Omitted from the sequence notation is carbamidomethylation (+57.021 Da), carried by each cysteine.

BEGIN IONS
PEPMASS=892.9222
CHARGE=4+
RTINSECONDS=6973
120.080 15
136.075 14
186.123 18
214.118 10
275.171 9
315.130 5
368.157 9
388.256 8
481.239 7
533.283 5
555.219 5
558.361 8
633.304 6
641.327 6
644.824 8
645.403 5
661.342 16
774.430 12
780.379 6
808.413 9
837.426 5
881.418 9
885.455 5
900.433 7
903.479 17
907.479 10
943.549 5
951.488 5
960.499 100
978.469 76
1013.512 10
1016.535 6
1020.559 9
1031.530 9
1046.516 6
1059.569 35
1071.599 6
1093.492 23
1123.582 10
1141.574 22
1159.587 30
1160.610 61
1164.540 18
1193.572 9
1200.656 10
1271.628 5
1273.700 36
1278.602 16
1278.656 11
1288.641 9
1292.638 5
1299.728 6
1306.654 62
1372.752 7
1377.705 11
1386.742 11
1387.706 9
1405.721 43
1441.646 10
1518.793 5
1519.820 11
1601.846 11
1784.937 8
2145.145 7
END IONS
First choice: NVADQIGATTHVGNVLSSDTFYNADPTFNDAWK
Chance of being right: 0.90
Modifications: none | Formula: C157H230N42O54 | Intensity explained: 23% | Protein's organism: Staphylococcus aureus | Observed mass: 3567.660 Da
Interpreted peaks: y5 (633.304) | y6 (780.379) | y7 (881.418) | y8 (978.469) | y9 (1093.492) | y10 (1164.540) | y12 (1441.646) | y24+++ (900.433) | b2 (214.118) | b6 (641.327) | a2 (186.123) | int. ADQ (315.130) | F immonium (120.080) | Y immonium (136.075)
Probably mixed in: EQQIPHGQIQFVITVGEESGLIGAK [z=3] - y3 (275.171) | y4 (388.256) | y6 (558.361) | y9 (903.479) | y10 (960.499) | b9 (1031.530) | y11 (1059.569) | b10 (1159.587) | y13 (1273.700) | b11 (1306.654) | b12 (1405.721)

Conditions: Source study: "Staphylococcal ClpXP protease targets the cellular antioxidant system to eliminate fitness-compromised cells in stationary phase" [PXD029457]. The sample derives from Staphylococcus aureus. Proteolytic enzyme: trypsin. The mass spectrometer used for acquisition was Orbitrap Fusion Lumos.